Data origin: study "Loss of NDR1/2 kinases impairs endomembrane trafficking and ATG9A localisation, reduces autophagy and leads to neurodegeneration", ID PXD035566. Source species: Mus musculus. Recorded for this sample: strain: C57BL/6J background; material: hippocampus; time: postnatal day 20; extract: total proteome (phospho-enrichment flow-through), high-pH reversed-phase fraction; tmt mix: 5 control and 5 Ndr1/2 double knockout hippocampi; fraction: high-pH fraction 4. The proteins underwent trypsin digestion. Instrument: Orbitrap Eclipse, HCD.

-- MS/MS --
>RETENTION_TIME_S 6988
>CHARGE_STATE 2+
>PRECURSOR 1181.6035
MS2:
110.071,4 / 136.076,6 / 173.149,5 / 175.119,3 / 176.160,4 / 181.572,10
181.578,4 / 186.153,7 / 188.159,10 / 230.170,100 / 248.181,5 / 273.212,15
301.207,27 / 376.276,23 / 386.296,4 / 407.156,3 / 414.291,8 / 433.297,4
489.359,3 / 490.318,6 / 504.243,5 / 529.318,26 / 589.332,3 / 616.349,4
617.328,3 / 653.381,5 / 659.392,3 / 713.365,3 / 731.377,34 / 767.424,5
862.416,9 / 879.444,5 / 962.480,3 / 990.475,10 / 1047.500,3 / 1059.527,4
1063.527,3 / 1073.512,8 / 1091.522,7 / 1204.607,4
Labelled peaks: 376.276 is y1, 490.318 is y2, 653.381 is y3, 767.424 is y4, 1059.527 is y6, 301.207 is b1, 414.291 is b2, 529.318 is b3, 616.349 is b4, 731.377 is b5, 862.416 is b6, 990.475 is b7, 1091.522 is b8, 1204.607 is b9, 879.444 is y5-NH3, 713.365 is b5-H2O, 1073.512 is b8-H2O, 273.212 is a1, 386.296 is a2, 962.480 is a7, 1063.527 is a8, 407.156 is YEN internal, 136.076 is imm. Y, 230.170 is whole tag
Possible identities:
1) (+229.16)-ALDSDMQTLVYENYNK(+229.16), 99%
PTMs: a TMT 6/10/11-plex tag on the N-terminus and a TMT 6/10/11-plex tag on K16
Formula: C98[13C]8H166N22[15N]2O34S
Explained intensity: 81%
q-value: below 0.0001
From protein: Vacuolar protein sorting-associated protein 51 homolog (Vps51, Q3UVL4)
Position in protein: 99-114
Measured neutral mass: 2361.192 Da
Order not fixed by the main ion series: Y11-E12